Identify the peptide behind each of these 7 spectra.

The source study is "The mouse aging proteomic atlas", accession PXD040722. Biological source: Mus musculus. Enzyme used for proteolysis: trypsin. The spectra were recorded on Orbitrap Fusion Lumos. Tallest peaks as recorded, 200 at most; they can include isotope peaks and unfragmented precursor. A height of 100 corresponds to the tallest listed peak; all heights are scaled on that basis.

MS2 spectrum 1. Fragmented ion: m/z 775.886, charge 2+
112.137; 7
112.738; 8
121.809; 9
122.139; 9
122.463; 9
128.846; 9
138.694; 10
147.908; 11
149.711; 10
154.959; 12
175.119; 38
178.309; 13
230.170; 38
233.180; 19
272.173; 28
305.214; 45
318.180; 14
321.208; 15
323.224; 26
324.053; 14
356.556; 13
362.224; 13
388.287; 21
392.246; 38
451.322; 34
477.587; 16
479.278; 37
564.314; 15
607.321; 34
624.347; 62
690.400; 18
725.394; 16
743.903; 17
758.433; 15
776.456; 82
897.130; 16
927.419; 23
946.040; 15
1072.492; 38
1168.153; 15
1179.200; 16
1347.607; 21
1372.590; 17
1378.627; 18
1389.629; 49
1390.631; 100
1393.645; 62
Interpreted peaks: 175.119 [y1] | 272.173 [y2] | 624.347 [y6] | 725.394 [y7] | 1072.492 [y10] | 392.246 [b1] | 479.278 [b2] | 927.419 [b6] | 607.321 [y6-NH3] | 305.214 [intact tag]
ID: [+304.2071]-SSPC[+45.9877]TTPPSAPR - 0.90

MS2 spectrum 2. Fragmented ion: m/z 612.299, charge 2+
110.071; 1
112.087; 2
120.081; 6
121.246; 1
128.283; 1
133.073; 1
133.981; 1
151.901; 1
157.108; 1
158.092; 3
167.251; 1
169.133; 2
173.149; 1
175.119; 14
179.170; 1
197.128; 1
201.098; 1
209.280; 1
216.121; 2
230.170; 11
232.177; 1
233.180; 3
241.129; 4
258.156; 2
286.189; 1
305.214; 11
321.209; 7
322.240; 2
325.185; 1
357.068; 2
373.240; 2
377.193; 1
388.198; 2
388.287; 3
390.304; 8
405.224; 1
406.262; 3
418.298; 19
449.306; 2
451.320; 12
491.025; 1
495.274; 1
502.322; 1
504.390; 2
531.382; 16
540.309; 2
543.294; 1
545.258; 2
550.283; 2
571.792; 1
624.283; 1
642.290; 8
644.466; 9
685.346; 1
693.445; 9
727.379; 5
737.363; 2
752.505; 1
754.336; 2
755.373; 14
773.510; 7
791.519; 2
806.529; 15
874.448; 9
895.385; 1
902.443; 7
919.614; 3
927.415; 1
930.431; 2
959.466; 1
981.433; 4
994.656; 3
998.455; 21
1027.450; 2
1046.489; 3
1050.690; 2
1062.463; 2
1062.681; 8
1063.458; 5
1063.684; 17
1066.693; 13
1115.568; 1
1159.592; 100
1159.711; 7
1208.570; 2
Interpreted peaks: 175.119 [y1] | 406.262 [b1] | 642.290 [b3] | 755.373 [b4] | 902.443 [b5] | 157.108 [y1-H2O] | 158.092 [y1-NH3] | 258.156 [y2-CH4SO] | 405.224 [y3-CH4SO] | 754.336 [y6-CH4SO] | 624.283 [b3-H2O] | 737.363 [b4-H2O] | 727.379 [a4] | 874.448 [a5] | 112.087 [Imm-R-NH3] | 120.081 [Imm-F] | 305.214 [intact tag]
ID: [+304.2071]-TC[+45.9877]SLFM[+15.9949]R - 0.90

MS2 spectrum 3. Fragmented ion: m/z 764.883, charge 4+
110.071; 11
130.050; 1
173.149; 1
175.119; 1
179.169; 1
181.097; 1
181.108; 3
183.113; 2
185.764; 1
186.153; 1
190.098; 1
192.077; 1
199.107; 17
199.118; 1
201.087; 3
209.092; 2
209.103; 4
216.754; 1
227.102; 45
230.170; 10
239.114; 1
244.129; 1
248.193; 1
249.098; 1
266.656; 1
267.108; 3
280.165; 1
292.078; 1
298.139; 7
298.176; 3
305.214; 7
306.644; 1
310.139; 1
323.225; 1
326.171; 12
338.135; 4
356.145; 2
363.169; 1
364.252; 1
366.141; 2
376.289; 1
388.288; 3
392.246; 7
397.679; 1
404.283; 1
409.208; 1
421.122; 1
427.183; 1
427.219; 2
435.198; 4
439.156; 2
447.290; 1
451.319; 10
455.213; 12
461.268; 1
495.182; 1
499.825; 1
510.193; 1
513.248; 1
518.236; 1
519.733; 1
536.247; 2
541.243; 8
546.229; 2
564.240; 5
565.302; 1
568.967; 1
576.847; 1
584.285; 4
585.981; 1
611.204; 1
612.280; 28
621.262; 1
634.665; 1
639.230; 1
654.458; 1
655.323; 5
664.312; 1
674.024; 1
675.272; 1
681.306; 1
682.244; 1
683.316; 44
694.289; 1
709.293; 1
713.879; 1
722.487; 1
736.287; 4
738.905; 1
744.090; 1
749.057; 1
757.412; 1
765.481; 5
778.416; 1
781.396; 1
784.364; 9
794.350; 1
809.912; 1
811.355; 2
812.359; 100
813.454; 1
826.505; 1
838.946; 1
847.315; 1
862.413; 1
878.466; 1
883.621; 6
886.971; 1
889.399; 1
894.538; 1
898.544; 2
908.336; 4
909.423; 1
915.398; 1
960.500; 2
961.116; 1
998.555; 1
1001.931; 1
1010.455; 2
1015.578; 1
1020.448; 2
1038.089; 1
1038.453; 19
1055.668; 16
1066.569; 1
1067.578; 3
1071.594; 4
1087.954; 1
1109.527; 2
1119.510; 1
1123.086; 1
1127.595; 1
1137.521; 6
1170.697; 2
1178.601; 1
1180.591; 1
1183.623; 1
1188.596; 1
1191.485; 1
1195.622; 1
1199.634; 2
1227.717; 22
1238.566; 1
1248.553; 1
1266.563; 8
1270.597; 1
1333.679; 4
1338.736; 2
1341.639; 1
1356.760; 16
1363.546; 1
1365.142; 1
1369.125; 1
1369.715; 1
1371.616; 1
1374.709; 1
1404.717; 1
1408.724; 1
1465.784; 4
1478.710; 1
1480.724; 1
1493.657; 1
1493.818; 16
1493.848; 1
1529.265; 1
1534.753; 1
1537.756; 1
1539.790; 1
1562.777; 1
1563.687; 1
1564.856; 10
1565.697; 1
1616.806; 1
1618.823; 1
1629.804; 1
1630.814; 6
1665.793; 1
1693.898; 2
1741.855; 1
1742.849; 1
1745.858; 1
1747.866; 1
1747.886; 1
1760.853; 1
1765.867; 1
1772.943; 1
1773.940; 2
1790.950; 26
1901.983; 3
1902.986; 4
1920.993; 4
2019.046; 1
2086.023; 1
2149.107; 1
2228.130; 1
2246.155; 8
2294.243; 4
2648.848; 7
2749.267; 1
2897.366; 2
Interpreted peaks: 451.319 [y1] | 883.621 [y2] | 499.825 [y3^2+] | 1055.668 [y4] | 1170.697 [y5] | 1227.717 [y6] | 1356.760 [y7] | 1493.818 [y8] | 1564.856 [y9] | 1693.898 [y10] | 565.302 [y10^3+] | 1790.950 [y11] | 960.500 [y12^2+] | 2019.046 [y13] | 1123.086 [y15^2+] | 749.057 [y15^3+] | 392.246 [b1] | 541.243 [b2] | 612.280 [b3] | 683.316 [b4] | 812.359 [b5] | 1038.453 [b7] | 1137.521 [b8] | 1266.563 [b9] | 1563.687 [b12] | 915.398 [b14^2+] | 576.847 [y5-H2O^2+] | 738.905 [y8-NH3^2+] | 838.946 [y10-NH3^2+] | 1772.943 [y11-H2O] | 886.971 [y11-H2O^2+] | 1901.983 [y12-H2O] | 2228.130 [y15-NH3] | 1178.601 [y16-H2O^2+] | 794.350 [b5-H2O] | 1020.448 [b7-H2O] | 1119.510 [b8-H2O] | 1248.553 [b9-H2O] | 364.252 [a1] | 513.248 [a2] | 584.285 [a3] | 655.323 [a4] | 784.364 [a5] | 1010.455 [a7] | 1109.527 [a8] | 1238.566 [a9] | 181.108 [internal-AH-CO] | 199.107 [internal-EP-CO] | 201.087 [internal-AE] | 209.092 [internal-EP-H2O] | 209.103 [internal-AH] | 227.102 [internal-EP] | 239.114 [internal-HE-CO] | 249.098 [internal-HE-H2O] | 267.108 [internal-HE] | 292.078 [internal-C[+45.9877]AA] | 298.139 [internal-AEP] | 326.171 [internal-PEV] | 338.135 [internal-EPE-H2O] | 356.145 [internal-EPE] | 421.122 [internal-C[+45.9877]AAE] | 427.183 [internal-AEPE] | 435.198 [internal-PEAH] | 439.156 [internal-HEGD] | 455.213 [internal-EPEV] | 564.240 [internal-PEAHE] | 621.262 [internal-PEAHEG] | 681.306 [internal-PEVEPE] | 110.071 [Imm-H] | 305.214 [intact tag] | 1902.986 [y12-H2O iso1]
ID: [+304.2071]-SC[+45.9877]AAEPEVEPEAHEGDGDK[+304.2071]K[+304.2071] - 0.90

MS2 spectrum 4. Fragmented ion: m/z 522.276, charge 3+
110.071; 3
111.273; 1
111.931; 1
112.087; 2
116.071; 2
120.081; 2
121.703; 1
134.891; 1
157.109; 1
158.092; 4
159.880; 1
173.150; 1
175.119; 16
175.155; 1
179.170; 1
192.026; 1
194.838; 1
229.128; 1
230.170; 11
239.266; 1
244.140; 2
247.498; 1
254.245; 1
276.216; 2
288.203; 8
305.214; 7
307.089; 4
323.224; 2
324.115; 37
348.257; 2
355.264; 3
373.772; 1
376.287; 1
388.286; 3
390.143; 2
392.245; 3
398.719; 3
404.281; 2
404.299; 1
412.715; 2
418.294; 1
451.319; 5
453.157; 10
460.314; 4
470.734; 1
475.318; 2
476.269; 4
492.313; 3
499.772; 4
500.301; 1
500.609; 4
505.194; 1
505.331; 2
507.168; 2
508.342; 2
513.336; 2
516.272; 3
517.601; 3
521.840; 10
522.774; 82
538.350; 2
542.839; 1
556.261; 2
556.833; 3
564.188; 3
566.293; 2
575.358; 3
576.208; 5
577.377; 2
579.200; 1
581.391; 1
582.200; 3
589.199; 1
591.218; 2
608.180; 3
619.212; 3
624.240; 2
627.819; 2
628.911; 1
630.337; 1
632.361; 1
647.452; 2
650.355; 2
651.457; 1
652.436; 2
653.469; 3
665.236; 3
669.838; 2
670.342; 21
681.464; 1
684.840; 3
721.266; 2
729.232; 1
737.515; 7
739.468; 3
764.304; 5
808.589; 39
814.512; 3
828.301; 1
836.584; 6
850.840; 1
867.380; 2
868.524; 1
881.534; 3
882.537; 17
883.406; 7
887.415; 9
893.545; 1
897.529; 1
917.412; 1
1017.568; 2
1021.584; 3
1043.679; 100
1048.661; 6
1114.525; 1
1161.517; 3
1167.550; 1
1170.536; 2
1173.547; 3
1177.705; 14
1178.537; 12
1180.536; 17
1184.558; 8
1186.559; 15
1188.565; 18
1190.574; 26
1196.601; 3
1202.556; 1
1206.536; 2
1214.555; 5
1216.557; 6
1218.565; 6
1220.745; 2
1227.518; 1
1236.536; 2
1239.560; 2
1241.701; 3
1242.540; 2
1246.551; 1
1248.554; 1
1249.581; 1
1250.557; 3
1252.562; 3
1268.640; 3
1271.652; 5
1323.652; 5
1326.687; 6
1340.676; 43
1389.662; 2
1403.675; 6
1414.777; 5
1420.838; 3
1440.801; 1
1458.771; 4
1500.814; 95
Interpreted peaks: 175.119 [y1] | 324.115 [y2] | 453.157 [y3] | 582.200 [y4] | 729.232 [y5] | 828.301 [y6] | 737.515 [b1] | 836.584 [b2] | 492.313 [b3^2+] | 556.833 [b4^2+] | 1241.701 [b5] | 157.109 [y1-H2O] | 158.092 [y1-NH3] | 307.089 [y2-NH3] | 564.188 [y4-H2O] | 665.236 [y5-CH4SO] | 764.304 [y6-CH4SO] | 1048.661 [b4-CH4SO] | 1177.705 [b5-CH4SO] | 808.589 [a2] | 516.272 [prec-H2O^3+] | 112.087 [Imm-R-NH3] | 305.214 [intact tag]
ID: [+304.2071]-K[+304.2071]VM[+15.9949]EEC[+45.9877]R - 0.90

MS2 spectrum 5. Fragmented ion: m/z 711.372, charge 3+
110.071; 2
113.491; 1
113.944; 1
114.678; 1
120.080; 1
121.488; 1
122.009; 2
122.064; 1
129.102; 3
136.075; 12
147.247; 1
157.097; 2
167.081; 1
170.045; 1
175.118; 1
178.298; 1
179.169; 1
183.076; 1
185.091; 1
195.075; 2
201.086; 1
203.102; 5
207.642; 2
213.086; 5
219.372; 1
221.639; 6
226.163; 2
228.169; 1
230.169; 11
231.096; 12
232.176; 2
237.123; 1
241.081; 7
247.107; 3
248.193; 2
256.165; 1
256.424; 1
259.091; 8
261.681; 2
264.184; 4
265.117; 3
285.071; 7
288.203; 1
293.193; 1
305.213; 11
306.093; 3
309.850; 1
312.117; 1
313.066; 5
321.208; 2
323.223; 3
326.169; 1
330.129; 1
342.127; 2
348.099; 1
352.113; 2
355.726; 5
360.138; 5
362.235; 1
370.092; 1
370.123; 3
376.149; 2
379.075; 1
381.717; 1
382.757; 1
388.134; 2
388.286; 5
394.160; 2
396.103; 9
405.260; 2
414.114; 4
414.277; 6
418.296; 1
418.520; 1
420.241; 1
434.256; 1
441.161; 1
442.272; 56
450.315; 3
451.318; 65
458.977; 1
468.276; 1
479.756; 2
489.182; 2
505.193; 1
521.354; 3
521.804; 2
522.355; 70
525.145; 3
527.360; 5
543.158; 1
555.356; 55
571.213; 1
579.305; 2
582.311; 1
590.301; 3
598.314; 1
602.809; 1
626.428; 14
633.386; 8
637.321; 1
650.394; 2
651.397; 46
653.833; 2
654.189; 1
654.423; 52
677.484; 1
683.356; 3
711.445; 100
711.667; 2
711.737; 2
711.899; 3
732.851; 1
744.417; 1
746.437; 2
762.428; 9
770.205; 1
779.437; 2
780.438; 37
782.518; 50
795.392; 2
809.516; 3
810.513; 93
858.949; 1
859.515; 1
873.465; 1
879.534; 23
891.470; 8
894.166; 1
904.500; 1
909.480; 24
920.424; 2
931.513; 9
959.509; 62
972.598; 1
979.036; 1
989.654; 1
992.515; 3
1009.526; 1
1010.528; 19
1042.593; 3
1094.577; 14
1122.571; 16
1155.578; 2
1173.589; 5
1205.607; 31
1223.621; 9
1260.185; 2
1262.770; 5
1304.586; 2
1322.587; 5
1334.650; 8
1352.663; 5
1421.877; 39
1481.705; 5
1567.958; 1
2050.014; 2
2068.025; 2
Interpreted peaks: 451.318 [y1] | 226.163 [y1^2+] | 522.355 [y2] | 261.681 [y2^2+] | 651.397 [y3] | 780.438 [y4] | 909.480 [y5] | 1010.528 [y6] | 1173.589 [y7] | 1322.587 [y8] | 442.272 [b1] | 221.639 [b1^2+] | 555.356 [b2] | 654.423 [b3] | 810.513 [b5] | 959.509 [b6] | 1122.571 [b7] | 1223.621 [b8] | 1352.663 [b9] | 1481.705 [b10] | 633.386 [y3-H2O] | 762.428 [y4-H2O] | 381.717 [y4-H2O^2+] | 891.470 [y5-H2O] | 992.515 [y6-H2O] | 1155.578 [y7-H2O] | 1304.586 [y8-H2O] | 1205.607 [b8-H2O] | 1334.650 [b9-H2O] | 414.277 [a1] | 527.360 [a2] | 626.428 [a3] | 782.518 [a5] | 931.513 [a6] | 1094.577 [a7] | 129.102 [internal-VG-CO] | 157.097 [internal-VG] | 183.076 [internal-EA-H2O] | 201.086 [internal-EA] | 203.102 [internal-TE-CO] | 213.086 [internal-TE-H2O] | 231.096 [internal-TE] | 237.123 [internal-YT-CO] | 241.081 [internal-EE-H2O] | 247.107 [internal-YT-H2O] | 256.165 [internal-VGV] | 259.091 [internal-EE] | 265.117 [internal-YT] | 285.071 [internal-C[+45.9877]Y-CO] | 306.093 [internal-GVC[+45.9877]] | 312.117 [internal-EEA-H2O] | 313.066 [internal-C[+45.9877]Y] | 330.129 [internal-EEA] | 342.127 [internal-TEE-H2O] | 360.138 [internal-TEE] | 370.123 [internal-EEE-H2O] | 376.149 [internal-YTE-H2O] | 388.134 [internal-EEE] | 394.160 [internal-YTE] | 396.103 [internal-C[+45.9877]YT-H2O] | 414.114 [internal-C[+45.9877]YT] | 489.182 [internal-TEEE] | 543.158 [internal-C[+45.9877]YTE] | 110.071 [Imm-H] | 136.075 [Imm-Y] | 305.213 [intact tag]
ID: [+304.2071]-HLVGVC[+45.9877]YTEEEAK[+304.2071] - 0.90

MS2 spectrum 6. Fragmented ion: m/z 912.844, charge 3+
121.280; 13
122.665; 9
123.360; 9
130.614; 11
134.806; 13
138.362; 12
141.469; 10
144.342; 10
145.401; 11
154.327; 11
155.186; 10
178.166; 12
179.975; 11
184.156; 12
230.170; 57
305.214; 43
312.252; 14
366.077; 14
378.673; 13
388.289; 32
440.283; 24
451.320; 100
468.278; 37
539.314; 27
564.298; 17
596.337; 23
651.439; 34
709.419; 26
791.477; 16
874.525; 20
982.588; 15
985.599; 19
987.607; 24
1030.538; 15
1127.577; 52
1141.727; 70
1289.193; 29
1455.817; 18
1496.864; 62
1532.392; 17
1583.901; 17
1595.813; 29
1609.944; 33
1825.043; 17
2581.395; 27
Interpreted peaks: 451.320 [y1] | 651.439 [y3] | 1030.538 [y6] | 1127.577 [y7] | 564.298 [y7^2+] | 1595.813 [y11] | 468.278 [b1] | 539.314 [b2] | 596.337 [b3] | 709.419 [b4] | 1141.727 [b5] | 1496.864 [b8] | 1609.944 [b9] | 440.283 [a1] | 366.077 [internal-C[+45.9877]ES] | 305.214 [intact tag]
ID: [+304.2071]-YAGLK[+304.2071]PEELPTC[+45.9877]ESLK[+304.2071] - 0.90

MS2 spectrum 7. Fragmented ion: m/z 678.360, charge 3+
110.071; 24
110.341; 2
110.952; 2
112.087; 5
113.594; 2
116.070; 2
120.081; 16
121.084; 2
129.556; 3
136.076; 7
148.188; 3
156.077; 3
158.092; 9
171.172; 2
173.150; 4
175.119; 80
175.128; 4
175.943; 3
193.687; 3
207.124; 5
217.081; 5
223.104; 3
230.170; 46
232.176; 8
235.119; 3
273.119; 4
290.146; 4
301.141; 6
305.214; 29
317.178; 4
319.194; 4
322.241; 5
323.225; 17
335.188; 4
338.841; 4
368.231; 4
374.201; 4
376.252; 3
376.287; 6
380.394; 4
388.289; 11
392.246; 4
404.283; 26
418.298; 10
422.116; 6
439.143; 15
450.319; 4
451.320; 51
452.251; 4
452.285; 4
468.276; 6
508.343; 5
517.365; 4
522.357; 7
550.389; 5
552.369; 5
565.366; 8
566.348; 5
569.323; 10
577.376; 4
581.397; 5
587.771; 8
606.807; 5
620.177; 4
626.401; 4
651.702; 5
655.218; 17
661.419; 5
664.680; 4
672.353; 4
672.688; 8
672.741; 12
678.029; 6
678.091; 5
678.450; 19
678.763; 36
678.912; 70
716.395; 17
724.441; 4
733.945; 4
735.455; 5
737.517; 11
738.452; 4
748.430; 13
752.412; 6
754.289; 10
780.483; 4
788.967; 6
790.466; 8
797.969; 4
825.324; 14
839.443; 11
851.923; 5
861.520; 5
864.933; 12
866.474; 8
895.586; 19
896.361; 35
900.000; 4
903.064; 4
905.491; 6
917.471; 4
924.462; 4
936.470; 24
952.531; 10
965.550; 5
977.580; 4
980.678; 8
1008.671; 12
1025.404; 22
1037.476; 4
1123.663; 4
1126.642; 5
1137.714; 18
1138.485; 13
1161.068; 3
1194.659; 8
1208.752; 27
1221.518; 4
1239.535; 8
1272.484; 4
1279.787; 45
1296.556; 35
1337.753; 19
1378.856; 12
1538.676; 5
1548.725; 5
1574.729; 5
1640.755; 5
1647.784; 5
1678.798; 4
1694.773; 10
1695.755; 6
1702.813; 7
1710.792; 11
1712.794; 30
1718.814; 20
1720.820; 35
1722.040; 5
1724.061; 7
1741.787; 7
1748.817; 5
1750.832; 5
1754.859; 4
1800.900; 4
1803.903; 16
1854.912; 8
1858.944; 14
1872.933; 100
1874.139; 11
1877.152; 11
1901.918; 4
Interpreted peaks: 175.119 [y1] | 290.146 [y2] | 439.143 [y3] | 655.218 [y5] | 754.289 [y6] | 825.324 [y7] | 896.361 [y8] | 1025.404 [y9] | 1138.485 [y10] | 1239.535 [y11] | 1296.556 [y12] | 737.517 [b1] | 895.586 [b3] | 1008.671 [b4] | 1137.714 [b5] | 1208.752 [b6] | 1279.787 [b7] | 1378.856 [b8] | 797.969 [b10^2+] | 1858.944 [b12] | 158.092 [y1-NH3] | 273.119 [y2-NH3] | 422.116 [y3-NH3] | 1221.518 [y11-H2O] | 724.441 [b9-H2O^2+] | 788.967 [b10-H2O^2+] | 980.678 [a4] | 672.353 [prec-H2O^3+] | 672.688 [prec-NH3^3+] | 112.087 [Imm-R-NH3] | 305.214 [intact tag]
ID: [+304.2071]-K[+304.2071]GTIEAAVSEC[+45.9877]DR - 0.90